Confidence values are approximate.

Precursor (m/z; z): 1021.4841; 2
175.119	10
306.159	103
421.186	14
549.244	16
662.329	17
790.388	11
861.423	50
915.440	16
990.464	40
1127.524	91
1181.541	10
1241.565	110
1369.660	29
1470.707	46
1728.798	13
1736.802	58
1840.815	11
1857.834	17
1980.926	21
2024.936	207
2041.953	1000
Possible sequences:
1) ALEEETKNHEAQIQDMR | very high
Mods: none
Chemical formula: C83H136N26O32S
Calculated mass: 2040.9535 Da
Error: +0.1 ppm
Cleavages seen: 14 of 16
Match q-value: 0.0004
Protein: Myosin-10 (MYH10, P35580)
Location: 1182-1198
Protein's organism: Homo sapiens
Measured neutral mass: 2040.954 Da
Assignments: y(1) 175.12; y(2) 306.16; y(3) 421.19; y(4) 549.24; y(5) 662.33; y(6) 790.39; y(7) 861.42; y(8) 990.46; y(9) 1127.52; y(10) 1241.57; y(11) 1369.66; y(12) 1470.71; y(14) 1728.80; y(15) 1857.83; b(8) 915.44; b(10) 1181.54; b(15) 1736.80; y(15)-NH3 1840.82; precursor 2041.95

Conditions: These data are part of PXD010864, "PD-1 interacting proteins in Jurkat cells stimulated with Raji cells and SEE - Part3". Sampled organism(s): Homo sapiens. Affinity purification-mass spectrometry of Twin-Strep-tagged PD-1 expressed in Jurkat T cells to define the PD-1 interactome after contact with Raji B cells, with or without PD-L1 and the superantigen SEE. Cells were lysed before or 2 and 5 min after contact, with untagged PD-1 Jurkat cells as specificity controls, in three biological replicates. The runs here are peak lists from data-dependent runs used for spectral library building. The sample: strain: Jurkat T cells with Raji B cells; material: cell lysate; extract: Strep-Tactin affinity purification of PD-1 complexes. The digestion used trypsin. Run on Orbitrap Fusion Lumos. Fragments with a clear isotope pattern were recalculated as singly charged ions.